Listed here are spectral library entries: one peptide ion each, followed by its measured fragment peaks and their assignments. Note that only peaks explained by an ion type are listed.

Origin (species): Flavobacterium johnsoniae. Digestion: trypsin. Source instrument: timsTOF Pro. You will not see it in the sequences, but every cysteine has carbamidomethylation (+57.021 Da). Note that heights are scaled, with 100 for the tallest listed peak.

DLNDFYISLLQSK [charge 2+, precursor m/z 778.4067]
```text
* 675.404	100 y_6
* 951.558	71 y_8
* 788.476	50 y_7
* 458.191	33 b_4
* 1098.620	22 y_9
* 475.287	16 y_4
* 605.254	13 b_5
* 588.379	13 y_5
* 539.255	12 int(DFYI)
* 362.209	11 y_3
* 768.316	9 b_6
* 769.893	6 precursor-NH3^2+
* 540.213	5 int(NDFY)
* 664.351	5 y_11^2+
* 881.416	5 b_7
* 740.324	5 a_6
* 570.361	5 y_5-H2O
```
Conf.: very high

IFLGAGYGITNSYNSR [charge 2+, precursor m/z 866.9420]
```text
* 1472.732	100 y_14
* 1011.490	76 y_9
* 1231.567	65 y_11
* 841.379	64 y_7
* 722.383	54 b_7
* 261.158	43 b_2
* 1359.617	36 y_13
* 740.333	24 y_6
* 559.323	21 b_6
* 531.329	19 a_6
* 233.165	19 a_2
* 954.475	12 y_8
* 779.399	11 b_8
* 626.295	11 y_5
* 1601.791	9 y_15-H2O
* 262.156	7 y_2
* 1302.603	7 y_12
* 431.266	6 b_4
* 374.246	6 b_3
```
Conf.: very high